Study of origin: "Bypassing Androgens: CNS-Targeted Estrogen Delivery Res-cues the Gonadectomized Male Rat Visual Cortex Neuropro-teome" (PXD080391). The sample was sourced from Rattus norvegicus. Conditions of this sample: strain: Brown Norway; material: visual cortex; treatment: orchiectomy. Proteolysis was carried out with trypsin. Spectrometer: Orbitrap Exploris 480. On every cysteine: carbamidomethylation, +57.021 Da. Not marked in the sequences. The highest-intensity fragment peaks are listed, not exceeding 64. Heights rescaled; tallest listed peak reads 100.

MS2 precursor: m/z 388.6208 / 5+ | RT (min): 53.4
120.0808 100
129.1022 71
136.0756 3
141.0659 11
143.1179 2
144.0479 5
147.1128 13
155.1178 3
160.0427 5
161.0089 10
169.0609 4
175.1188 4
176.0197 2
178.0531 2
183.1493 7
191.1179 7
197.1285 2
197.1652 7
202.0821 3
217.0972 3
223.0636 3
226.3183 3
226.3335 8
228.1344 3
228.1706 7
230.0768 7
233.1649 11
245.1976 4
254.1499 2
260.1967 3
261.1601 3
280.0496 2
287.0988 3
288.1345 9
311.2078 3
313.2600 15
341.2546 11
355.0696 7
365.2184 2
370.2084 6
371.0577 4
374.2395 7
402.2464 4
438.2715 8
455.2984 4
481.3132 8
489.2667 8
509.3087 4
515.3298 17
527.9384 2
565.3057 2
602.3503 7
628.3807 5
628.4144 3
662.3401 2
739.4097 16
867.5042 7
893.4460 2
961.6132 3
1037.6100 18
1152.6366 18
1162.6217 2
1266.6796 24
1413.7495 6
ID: KVINAFNDGLKHLDNLK 99%
Modified residues: none
Chemical formula: C87H143N25O25
Error: -0.6 ppm
Labelled peaks: immonium F 120.0808 | y1-H2O 129.1022 | y1 147.1128 | internal-ND-CO 202.0821 | internal-IN 228.1344 | b2 228.1706 | internal-ND 230.0768 | y2 260.1967 | internal-NDG 287.0988 | a3 313.2600 | b3 341.2546 | y6^2 370.2084 | y3 374.2395 | b4-NH3 438.2715 | b4 455.2984 | y4 489.2667 | b5-NH3 509.3087 | y5 602.3503 | y6 739.4097 | y7 867.5042 | y9 1037.6100 | y10 1152.6366 | y11 1266.6796 | y12 1413.7495